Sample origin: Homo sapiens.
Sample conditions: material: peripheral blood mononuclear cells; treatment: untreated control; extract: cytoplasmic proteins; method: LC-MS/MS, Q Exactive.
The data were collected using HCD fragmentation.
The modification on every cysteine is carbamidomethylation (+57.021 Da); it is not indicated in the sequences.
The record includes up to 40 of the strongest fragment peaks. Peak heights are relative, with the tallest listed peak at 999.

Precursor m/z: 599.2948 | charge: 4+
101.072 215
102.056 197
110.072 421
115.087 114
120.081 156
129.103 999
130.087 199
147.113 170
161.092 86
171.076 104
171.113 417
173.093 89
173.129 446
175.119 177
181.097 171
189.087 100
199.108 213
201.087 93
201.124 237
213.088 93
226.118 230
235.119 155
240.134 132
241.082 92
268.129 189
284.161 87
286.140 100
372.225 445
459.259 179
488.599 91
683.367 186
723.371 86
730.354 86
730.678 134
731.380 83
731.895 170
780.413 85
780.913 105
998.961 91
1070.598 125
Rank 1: PTSLAETQEDHN[+0.9840]GGQKQLSPQK, 75% / PTSLAETQ[+0.9840]EDHNGGQKQLSPQK, 10% / none of these, 15%
Localization is not certain.
Source protein: Integrin beta-2 (ITGB2, P05107)
Peak assignments (top candidate): 101.072 Imm-Q; 102.056 Imm-E; 110.072 Imm-H; 129.103 y1-H2O; 130.087 y1-NH3; 147.113 y1; 171.113 a2; 181.097 b2-H2O; 199.108 b2; 268.129 b3-H2O; 286.140 b3; 372.225 y3; 459.259 y4; 683.367 y6-NH3; 1070.598 y10